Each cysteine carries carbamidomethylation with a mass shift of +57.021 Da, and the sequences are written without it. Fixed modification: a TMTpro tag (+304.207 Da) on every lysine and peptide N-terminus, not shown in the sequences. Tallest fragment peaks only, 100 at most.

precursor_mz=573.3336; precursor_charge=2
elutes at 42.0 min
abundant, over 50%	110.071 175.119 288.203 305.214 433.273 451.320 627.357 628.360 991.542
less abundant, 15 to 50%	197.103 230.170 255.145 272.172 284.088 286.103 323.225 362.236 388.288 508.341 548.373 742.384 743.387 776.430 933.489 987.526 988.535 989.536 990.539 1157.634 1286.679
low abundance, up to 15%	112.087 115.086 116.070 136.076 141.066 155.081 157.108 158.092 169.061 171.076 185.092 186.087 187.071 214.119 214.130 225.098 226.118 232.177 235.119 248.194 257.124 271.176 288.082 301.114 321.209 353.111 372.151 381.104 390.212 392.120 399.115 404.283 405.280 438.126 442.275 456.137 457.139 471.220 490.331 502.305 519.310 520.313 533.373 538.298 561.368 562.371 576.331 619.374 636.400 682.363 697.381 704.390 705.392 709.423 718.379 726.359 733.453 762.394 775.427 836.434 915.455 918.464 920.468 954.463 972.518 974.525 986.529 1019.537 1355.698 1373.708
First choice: VN(+0.98)GQAVPR
ID confidence: 90%
Modified residues: deamidation on N2
Intensity explained: 18%
Backbone bonds with an ion: 7 of 7
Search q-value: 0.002
Protein: mRNA-capping enzyme (Rngtt, O55236)
Position in protein: 351-358
Explained peaks:
ion	m/z
immonium R-17	112.087
y1-18	157.108
y1-17	158.092
y1	175.119
y2-17	255.145
y2	272.172
tag ion	305.214
b1	404.283
y4	442.275
b2	519.310
b3	576.331
y6	627.357
b4	704.390
y7	742.384
b5	775.427

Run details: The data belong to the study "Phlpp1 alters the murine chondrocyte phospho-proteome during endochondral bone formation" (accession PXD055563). Origin (species): Mus musculus. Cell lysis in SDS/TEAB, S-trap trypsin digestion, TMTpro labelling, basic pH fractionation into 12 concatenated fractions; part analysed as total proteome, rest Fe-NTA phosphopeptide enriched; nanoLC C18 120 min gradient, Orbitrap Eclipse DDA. Sample conditions: material: chondrocytes; extract: total protein (unenriched); fraction: 07. Proteolytic enzyme: trypsin.